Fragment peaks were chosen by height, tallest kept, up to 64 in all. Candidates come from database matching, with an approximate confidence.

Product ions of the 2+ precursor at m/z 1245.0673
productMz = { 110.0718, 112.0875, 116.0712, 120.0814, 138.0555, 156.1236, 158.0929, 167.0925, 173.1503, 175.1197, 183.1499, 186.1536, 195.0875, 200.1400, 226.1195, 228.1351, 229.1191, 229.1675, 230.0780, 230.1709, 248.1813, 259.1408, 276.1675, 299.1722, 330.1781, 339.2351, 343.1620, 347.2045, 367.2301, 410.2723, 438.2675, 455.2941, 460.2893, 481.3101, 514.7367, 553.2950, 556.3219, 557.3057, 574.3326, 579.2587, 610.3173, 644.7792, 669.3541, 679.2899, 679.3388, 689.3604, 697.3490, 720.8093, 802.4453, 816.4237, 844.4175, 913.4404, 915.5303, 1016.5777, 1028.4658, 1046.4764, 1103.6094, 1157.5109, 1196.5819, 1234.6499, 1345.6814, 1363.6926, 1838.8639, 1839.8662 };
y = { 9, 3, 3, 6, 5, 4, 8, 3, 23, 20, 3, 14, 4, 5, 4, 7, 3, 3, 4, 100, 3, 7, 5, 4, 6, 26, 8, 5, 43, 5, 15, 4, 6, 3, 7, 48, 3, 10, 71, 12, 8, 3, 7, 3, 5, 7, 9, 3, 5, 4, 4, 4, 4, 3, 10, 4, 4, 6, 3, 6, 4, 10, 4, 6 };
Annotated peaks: y1 (175.12) | y2 (276.17) | y3 (347.20) | y4 (460.29) | y5 (574.33) | y6 (689.36) | y7 (802.45) | y8 (915.53) | y9 (1016.58) | y10 (1103.61) | y11 (1234.65) | y12 (1363.69) | b1 (367.23) | b2 (438.27) | b3 (553.30) | b4 (610.32) | b5 (697.35) | b6 (844.42) | y1-NH3 (158.09) | y2-NH3 (259.14) | y3-NH3 (330.18) | y5-H2O (556.32) | y5-NH3 (557.31) | y12-H2O (1345.68) | y17-H3PO4 (1838.86) | b5-H2O (679.34) | b7-H3PO4 (913.44) | b8-H3PO4 (1028.47) | b9-H3PO4 (1157.51) | b10-H3PO4^2+ (644.78) | a1 (339.24) | a2 (410.27) | a5 (669.35) | a6 (816.42) | internal NL-CO (200.14) | internal NL (228.14) | internal LD (229.12) | internal DN (230.08) | internal NLA (299.17) | internal LDN (343.16) | imm H (110.07) | imm R-NH3 (112.09) | imm F (120.08) | intact tag (230.17) | y17-H3PO4 isotope (1839.87)
Top candidate: (tmt)-HADGSFS(ph)DEMSTILDNLATR - confident
Error: +2.3 ppm
Backbone bonds with an ion: 18 of 19
Protein: Pro-glucagon (Gcg, P55095)
Residues: 146-165
Protein's organism: Mus musculus
Measured neutral mass: 2488.120 Da

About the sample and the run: Taxonomy: Mus musculus. Conditions of this sample: strain: C57BL/6J; material: pancreatic islets.